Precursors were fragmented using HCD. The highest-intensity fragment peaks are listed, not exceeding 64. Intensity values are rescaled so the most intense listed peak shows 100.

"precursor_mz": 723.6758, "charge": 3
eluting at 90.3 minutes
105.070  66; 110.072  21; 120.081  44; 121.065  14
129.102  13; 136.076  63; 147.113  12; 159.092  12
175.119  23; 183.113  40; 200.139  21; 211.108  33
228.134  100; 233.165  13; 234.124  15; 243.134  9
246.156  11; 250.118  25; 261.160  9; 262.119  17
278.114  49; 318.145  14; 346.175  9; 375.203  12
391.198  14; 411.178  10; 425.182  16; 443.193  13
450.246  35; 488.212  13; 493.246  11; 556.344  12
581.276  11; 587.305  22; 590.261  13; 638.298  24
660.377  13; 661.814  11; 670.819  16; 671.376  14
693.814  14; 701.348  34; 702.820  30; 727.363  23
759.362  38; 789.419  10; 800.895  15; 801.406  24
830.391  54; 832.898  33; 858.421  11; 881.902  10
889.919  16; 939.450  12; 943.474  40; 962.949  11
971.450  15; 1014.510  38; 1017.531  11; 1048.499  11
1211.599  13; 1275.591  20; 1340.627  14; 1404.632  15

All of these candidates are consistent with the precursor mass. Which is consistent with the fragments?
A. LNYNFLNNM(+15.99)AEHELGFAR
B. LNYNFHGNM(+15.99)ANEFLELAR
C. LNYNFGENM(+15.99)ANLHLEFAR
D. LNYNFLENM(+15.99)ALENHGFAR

D
Series b and y, matched ions: 11 for A, 8 for B, 8 for C and 19 for D.

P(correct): 0.99
Peak identities:
175.119	y1
246.156	y2
450.246	y4
587.305	y5
701.348	y6
830.391	y7
943.474	y8
1014.510	y9
581.276	y10++
1275.591	y11
638.298	y11++
1404.632	y12
702.820	y12++
759.362	y13++
832.898	y14++
889.919	y15++
971.450	y16++
228.134	b2
391.198	b3
1211.599	y11-CH4SO
1340.627	y12-CH4SO
670.819	y12-CH4SO++
693.814	y12-H2O++
727.363	y13-CH4SO++
800.895	y14-CH4SO++
939.450	y16-CH4SO++
211.108	b2-NH3
488.212	b4-NH3
200.139	a2
233.165	int FL-CO
234.124	int NF-CO
243.134	int LE
250.118	int NY-CO
261.160	int FL
262.119	int NF
278.114	int NY
375.203	int NFL
425.182	int YNF
110.072	immonium H
120.081	immonium F
136.076	immonium Y